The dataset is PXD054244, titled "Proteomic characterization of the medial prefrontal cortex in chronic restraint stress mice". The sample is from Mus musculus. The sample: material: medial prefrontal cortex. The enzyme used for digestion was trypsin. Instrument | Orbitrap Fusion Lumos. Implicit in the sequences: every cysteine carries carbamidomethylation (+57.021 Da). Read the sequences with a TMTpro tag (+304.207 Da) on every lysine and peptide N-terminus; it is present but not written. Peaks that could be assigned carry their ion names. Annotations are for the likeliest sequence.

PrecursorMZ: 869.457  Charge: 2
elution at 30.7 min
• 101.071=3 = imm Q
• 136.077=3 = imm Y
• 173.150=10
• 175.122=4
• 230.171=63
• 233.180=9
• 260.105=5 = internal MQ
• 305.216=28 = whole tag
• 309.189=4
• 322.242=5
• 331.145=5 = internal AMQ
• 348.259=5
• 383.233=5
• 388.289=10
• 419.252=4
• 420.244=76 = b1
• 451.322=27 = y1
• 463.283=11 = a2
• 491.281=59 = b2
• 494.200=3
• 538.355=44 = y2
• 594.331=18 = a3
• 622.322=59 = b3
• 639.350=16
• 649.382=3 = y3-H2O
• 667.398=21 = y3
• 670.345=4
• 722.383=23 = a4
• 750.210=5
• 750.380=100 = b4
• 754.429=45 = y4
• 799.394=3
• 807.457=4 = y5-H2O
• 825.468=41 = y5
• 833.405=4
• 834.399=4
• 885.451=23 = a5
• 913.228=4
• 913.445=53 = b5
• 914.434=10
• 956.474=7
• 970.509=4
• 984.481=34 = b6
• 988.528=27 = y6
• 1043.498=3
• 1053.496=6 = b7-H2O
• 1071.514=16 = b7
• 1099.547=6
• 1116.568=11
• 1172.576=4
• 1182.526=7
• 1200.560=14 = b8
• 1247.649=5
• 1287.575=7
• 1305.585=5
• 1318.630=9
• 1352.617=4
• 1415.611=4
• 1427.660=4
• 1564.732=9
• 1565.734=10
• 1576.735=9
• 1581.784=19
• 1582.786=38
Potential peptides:
1. DAMQYASESK 99%
PTMs: only the fixed ones; Theoretical neutral mass: 1736.8900 Da; Matched intensity: 69%; Bond coverage: 9 of 9; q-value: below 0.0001; Measured neutral mass: 1736.899 Da